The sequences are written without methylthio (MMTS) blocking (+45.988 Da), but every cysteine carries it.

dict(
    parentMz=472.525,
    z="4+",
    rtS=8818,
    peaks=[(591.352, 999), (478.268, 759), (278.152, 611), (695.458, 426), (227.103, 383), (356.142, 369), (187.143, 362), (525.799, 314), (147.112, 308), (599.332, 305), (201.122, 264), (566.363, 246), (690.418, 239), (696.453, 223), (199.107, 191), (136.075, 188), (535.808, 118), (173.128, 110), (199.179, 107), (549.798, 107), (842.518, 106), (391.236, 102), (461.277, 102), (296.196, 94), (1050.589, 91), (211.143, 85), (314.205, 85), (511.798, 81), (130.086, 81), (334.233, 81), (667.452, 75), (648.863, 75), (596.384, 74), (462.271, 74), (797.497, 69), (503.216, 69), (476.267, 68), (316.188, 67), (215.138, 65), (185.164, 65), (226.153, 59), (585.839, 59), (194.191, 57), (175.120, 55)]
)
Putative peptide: TRKPIVPEEFVLSIMK
ID confidence: 99%
Not ruled out: none found
Chemical formula: C87H147N21O23S | Theoretical neutral mass: 1886.0699 Da | Share of listed intensity explained: 72% | Backbone bonds with an ion: 10 of 15 | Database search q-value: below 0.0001 | Precursor neutral mass: 1886.071 Da
Peak identities: 147.112 [y1], 278.152 [y2], 391.236 [y3], 478.268 [y4], 591.352 [y5], 690.418 [y6], 596.384 [b5], 695.458 [b6], 461.277 [b8++], 1050.589 [b9], 525.799 [b9++], 599.332 [b10++], 648.863 [b11++], 130.086 [y1-NH3], 173.128 [internal-LS-CO], 199.107 [internal-PE-CO], 201.122 [internal-LS], 211.143 [internal-PI], 226.153 [internal-KP], 227.103 [internal-PE], 296.196 [internal-LSI-H2O], 314.205 [internal-LSI], 356.142 [internal-PEE]

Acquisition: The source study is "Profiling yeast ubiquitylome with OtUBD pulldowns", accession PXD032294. The biological material was derived from Saccharomyces cerevisiae. The study tests an affinity resin built from a high-affinity ubiquitin-binding domain (OtUBD) for enriching ubiquitylated proteins from budding yeast lysates. One experiment compares OtUBD resin with a control resin under native and denaturing lysis. A second compares OtUBD-enriched ubiquitylomes of wild-type yeast with E3 ligase deletion strains (bre1Δ, pib1Δ) by label-free quantitation. Experimental condition: material: whole cell lysate, affinity pulldown eluate; medium: YPD; time: mid-exponential phase. Digestion was done with trypsin. The instrument in this experiment was Q Exactive.